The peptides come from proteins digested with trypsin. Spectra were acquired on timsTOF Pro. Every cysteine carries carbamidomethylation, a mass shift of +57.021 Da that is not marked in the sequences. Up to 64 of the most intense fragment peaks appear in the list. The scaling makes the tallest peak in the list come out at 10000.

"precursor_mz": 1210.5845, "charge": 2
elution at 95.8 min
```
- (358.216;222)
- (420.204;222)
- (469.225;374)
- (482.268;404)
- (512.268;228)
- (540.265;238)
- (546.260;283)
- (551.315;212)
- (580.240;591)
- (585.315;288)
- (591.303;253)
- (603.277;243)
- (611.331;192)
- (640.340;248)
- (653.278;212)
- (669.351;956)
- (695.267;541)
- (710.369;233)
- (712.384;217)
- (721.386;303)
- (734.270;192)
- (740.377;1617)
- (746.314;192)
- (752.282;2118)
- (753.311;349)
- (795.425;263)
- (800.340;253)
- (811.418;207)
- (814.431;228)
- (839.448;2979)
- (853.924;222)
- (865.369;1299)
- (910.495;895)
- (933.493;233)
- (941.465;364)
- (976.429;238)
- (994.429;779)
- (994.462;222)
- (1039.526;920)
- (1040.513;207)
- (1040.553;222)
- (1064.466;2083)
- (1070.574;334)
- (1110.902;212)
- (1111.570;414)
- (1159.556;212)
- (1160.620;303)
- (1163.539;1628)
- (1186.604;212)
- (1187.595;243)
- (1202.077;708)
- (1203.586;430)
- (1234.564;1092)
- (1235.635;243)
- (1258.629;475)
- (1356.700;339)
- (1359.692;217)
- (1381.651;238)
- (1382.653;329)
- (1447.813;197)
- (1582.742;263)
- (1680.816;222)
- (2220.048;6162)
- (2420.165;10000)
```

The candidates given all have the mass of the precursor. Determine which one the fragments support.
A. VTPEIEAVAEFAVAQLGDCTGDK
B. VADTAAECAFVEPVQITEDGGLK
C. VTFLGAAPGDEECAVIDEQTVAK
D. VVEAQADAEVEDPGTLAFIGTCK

Best fit: A
b and y ions matched in the spectrum: 18 for A, 0 for B, 2 for C and 0 for D.

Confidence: confident
Assigned peaks:
y4	420.204
y5	580.240
y6	695.267
y7	752.282
y8	865.369
y10	1064.466
y11	1163.539
y12	1234.564
y13	1381.651
y16	1680.816
y21	2220.048
b6	669.351
b7	740.377
b8	839.448
b9	910.495
b10	1039.526
b11	1186.604
b13	1356.700
y7-H2O	734.270
a7	712.384
precursor-NH3^2+	1202.077
precursor	2420.165
PEIE internal	469.225
PEIEA internal	540.265
y13 isotope	1382.653